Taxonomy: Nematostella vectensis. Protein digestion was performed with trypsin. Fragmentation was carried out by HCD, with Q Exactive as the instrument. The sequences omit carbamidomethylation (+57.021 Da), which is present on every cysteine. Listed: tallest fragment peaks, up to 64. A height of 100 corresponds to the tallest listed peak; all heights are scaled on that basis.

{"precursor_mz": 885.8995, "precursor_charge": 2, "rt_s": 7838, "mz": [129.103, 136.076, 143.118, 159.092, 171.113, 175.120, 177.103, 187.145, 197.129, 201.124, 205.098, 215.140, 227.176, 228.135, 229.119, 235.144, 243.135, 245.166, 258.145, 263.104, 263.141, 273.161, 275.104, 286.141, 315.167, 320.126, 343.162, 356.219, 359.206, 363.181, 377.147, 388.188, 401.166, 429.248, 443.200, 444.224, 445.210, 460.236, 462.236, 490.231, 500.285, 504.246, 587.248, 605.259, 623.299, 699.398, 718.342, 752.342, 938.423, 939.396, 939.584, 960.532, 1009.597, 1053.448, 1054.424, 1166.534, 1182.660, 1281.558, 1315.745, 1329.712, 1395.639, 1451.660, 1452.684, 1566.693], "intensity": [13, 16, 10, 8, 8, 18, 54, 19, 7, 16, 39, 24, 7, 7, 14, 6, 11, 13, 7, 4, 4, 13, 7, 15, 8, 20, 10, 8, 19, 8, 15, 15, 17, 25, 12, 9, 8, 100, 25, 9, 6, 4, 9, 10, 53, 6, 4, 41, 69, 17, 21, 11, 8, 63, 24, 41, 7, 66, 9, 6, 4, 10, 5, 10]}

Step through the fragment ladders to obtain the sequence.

The precursor ion at m/z 885.8995 carries charge 2+, so its neutral mass is 1769.784 Da.

Start at 19.018 (water plus a proton) and follow the y series from the C-terminus:
y1 175.120: +156.102 = R
y3 363.181: +188.061 = possibly G + M, or S + T
y4 460.236: +97.055 = P
y5 623.299: +163.063 = Y
y6 752.342: +129.043 = E
y7 938.423: +186.081 = W
y8 1053.448: +115.025 = D
y9 1166.534: +113.086 = L/I
y10 1281.558: +115.024 = D
y12 1451.660: +170.102 = possibly A + V, or G + L/I
y13 1566.693: +115.033 = D
How far from the last y ion to MH+? 204.10 = possibly F + G

b ions in order from the N-terminus, measured from a proton (1.007):
b2 205.098: +204.091 = possibly F + G
b3 320.126: +115.028 = D
b4 377.147: +57.021 = G
b5 490.231: +113.084 = L/I
b6 605.259: +115.028 = D
b7 718.342: +113.083 = L/I

So far the sequence reads [204.091 Da]DGLDLDWEYP[188.061 Da]R, with masses in place of the unread parts. L = Leu or Ile.

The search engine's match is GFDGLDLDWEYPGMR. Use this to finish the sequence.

Gap 204.091 -> GF (204.090)
Gap 188.061 -> GM (188.062)
Total: 1769.772 Da calculated, 1769.784 Da from the precursor.

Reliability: high, 99%
Fragment ions: 136.08 -> Imm-Y, 143.12 -> internal-GL-CO, 159.09 -> Imm-W, 171.11 -> internal-GL, 175.12 -> y1, 177.10 -> a2, 201.12 -> internal-LD-CO, 205.10 -> b2, 229.12 -> internal-LD, 263.10 -> internal-FD, 286.14 -> internal-DGL, 320.13 -> b3, 363.18 -> y3, 377.15 -> b4, 401.17 -> internal-DGLD, 460.24 -> y4, 462.24 -> a5, 490.23 -> b5, 587.25 -> b6-H2O, 605.26 -> b6, 623.30 -> y5, 718.34 -> b7, 752.34 -> y6, 938.42 -> y7, 1053.45 -> y8, 1166.53 -> y9, 1281.56 -> y10, 1451.66 -> y12, 1566.69 -> y13